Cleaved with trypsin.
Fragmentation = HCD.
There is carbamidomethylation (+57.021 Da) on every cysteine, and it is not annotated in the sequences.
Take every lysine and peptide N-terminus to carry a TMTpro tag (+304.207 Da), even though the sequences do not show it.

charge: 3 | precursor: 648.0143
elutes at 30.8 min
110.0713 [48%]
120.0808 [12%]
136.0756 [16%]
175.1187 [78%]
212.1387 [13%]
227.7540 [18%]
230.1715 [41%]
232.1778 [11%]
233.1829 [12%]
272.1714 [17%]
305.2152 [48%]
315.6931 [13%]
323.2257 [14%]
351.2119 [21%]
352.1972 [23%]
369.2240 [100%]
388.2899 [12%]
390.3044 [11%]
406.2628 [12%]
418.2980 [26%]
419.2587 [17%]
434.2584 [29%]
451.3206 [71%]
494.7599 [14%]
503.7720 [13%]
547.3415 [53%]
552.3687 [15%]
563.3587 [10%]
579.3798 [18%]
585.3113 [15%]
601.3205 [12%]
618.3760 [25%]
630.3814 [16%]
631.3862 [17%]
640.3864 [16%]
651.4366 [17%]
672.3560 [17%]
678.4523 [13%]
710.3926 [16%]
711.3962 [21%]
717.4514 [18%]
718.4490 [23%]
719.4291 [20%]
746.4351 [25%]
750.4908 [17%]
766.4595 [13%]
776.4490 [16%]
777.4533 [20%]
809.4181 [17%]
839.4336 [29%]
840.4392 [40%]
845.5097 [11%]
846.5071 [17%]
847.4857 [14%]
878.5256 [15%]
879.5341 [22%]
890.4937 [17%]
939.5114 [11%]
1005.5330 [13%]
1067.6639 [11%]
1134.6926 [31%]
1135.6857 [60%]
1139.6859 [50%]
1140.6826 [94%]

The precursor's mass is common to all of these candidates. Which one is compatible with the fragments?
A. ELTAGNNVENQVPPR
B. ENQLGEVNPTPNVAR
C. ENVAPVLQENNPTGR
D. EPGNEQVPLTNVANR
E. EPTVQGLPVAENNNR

Option A. Series b and y, matched ions: 10 for A, 2 for B, 2 for C, 2 for D and 2 for E.

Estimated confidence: 99%
What each peak is:
ion	m/z
y1	175.1187
y2	272.1714
intact tag	305.2152
y3-H2O	351.2119
y3-NH3	352.1972
y3	369.2240
a1	406.2628
b1	434.2584
b2	547.3415
b3-H2O	630.3814
y6	710.3926
b4	719.4291
b5	776.4490
y7	839.4336
b6	890.4937